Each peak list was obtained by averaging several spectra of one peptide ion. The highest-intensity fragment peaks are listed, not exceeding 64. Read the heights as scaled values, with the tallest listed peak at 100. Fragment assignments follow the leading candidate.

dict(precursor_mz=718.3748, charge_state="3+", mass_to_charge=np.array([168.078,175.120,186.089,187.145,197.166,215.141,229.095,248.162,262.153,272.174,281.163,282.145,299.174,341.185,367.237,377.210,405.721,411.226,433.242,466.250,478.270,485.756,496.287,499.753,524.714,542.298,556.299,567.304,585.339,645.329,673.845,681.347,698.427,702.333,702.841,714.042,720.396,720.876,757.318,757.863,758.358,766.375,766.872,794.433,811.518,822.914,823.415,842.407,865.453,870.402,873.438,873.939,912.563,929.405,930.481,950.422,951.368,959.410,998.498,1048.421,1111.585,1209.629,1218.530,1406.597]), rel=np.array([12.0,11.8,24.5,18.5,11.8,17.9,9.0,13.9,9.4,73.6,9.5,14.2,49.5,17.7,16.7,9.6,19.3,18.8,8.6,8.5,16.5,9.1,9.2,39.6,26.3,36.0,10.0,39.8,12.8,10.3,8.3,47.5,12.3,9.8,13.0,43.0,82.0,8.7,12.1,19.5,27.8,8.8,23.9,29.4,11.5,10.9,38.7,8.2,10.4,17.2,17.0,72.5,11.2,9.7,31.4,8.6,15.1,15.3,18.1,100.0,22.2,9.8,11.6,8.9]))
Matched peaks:
175.120: y1 +R
262.153: y2 +S
567.304: y5 +PAH
681.347: y6 +N
794.433: y7 +I
466.250: y8^2+ +H
766.375: y13^2+
822.914: y14^2+ +L
186.089: b2 +QG
299.174: b3 +L
757.863: y13-NH3^2+
168.078: b2-H2O
281.163: b3-H2O
282.145: b3-NH3
758.358: y13-NH3^2+ iso1
Call: QGLIPLQDDELHINPAHSR
Probability correct: 0.99
PTMs: none; Monoisotopic mass: 2152.1025 Da; Order taken from the database: Q1-G2, I4-P5, Q7-L11, P15-H17

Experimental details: The specimen is from Escherichia coli. The fragmentation method was HCD.